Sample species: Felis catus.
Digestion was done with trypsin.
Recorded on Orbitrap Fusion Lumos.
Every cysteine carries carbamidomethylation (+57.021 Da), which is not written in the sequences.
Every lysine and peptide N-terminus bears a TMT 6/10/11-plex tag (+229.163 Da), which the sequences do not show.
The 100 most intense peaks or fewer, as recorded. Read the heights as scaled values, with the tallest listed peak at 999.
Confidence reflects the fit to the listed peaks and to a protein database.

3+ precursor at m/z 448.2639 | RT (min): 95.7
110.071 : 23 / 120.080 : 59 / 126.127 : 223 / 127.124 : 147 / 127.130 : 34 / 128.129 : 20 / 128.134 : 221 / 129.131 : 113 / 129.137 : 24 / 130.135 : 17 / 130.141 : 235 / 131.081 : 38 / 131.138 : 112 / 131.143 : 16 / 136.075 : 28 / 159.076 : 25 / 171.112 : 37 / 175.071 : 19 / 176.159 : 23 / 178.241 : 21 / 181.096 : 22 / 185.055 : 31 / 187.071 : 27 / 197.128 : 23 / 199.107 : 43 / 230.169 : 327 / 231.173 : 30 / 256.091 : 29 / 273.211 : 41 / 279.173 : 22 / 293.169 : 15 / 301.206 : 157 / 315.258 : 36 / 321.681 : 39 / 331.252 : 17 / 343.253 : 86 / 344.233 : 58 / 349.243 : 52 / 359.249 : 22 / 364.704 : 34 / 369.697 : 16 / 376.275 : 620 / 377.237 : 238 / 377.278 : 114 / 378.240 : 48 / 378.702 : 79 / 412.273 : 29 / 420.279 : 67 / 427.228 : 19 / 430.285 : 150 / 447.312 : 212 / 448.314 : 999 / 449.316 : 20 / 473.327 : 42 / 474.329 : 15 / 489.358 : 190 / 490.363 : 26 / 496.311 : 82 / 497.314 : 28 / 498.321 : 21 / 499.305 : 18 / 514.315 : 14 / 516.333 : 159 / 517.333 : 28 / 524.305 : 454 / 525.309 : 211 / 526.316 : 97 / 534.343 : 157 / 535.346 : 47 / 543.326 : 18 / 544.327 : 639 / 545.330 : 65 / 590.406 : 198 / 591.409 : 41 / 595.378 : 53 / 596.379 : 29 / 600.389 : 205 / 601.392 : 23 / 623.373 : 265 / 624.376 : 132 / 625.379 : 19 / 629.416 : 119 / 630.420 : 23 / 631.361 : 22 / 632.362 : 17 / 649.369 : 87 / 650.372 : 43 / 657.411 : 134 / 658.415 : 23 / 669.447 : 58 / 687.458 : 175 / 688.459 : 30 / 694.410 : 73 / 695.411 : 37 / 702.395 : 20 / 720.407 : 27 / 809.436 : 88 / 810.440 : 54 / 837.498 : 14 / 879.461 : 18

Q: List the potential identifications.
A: FFVADSAK
Confidence: 0.99
Lower-ranked matches: n/a

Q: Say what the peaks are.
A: y1 = 376.275, y3 = 534.343, y4 = 649.369, y5 = 720.407, b1 = 377.237, b2 = 524.305, b3 = 623.373, b4 = 694.410, b5 = 809.436, y1-NH3 = 359.249, y2-NH3 = 430.285, y3-H2O = 516.333, y4-H2O = 631.361, y5-H2O = 702.395, a1 = 349.243, a2 = 496.311, a3 = 595.378, internal SA-CO = 131.081, internal SA = 159.076, internal VA = 171.112, internal AD = 187.071, imm. F = 120.080, tag ion = 230.169, tag reporter = 126.127, tag reporter = 127.124, tag reporter = 127.130, tag reporter = 128.129, tag reporter = 128.134, tag reporter = 129.131, tag reporter = 129.137, tag reporter = 130.135, tag reporter = 130.141, tag reporter = 131.138, tag reporter = 131.143, tag ion isotope = 231.173, y1 isotope = 377.278, b1 isotope = 378.240, a2 isotope = 497.314, y3-H2O isotope = 517.333, b2 isotope = 525.309, b2 2nd isotope = 526.316, y3 isotope = 535.346, a3 isotope = 596.379, b3 isotope = 624.376, b3 2nd isotope = 625.379, y4-H2O isotope = 632.362, y4 isotope = 650.372, b4 isotope = 695.411, b5 isotope = 810.440

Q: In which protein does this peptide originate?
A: Succinate--CoA ligase [ADP-forming] subunit beta, mitochondrial (SUCLG2, A0ABI7W6B3), residues 59 to 66.

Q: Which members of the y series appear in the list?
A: y1, y3, y4 and y5.

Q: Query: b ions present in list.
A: b1, b2, b3, b4 and b5.

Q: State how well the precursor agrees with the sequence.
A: The expected m/z is 448.2639, making the error 0.0 ppm.